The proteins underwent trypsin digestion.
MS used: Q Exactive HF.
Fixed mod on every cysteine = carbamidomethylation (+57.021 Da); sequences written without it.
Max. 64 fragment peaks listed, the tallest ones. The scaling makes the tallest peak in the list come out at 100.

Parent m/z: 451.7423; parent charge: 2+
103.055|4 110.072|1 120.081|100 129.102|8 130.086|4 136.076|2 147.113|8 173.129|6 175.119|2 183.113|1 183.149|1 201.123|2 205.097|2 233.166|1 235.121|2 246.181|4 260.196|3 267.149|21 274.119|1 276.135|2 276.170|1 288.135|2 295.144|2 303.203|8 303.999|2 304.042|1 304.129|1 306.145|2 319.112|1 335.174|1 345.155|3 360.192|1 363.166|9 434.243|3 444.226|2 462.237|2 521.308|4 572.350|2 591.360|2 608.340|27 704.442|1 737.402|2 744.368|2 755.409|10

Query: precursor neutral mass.
The m/z less the proton mass (1.00728), all multiplied by 2, is 901.470 Da.

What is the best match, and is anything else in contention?
1) FFSAFGVK (0.99)

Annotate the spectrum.
Imm-F at 120.08, y1-H2O+ at 129.10, y1-NH3+ at 130.09, y1+ at 147.11, int(FG) at 205.10, y2+ at 246.18, a2+ at 267.15, int(AFG) at 276.14, int(FSA-H2O) at 288.14, b2+ at 295.14, y3+ at 303.20, int(FSA) at 306.15, int(SAFG) at 363.17, y5+ at 521.31, y6+ at 608.34, y7-H2O+ at 737.40, y7+ at 755.41

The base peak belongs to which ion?
The ion at m/z 120.081 is Imm-F, corresponding to the immonium ion of phenylalanine.

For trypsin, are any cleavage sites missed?
Count: 0.

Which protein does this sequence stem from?
Succinyl-diaminopimelate desuccinylase (dapE, A0AAI8MMF6), residues 335 to 342.

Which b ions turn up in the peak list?
b2.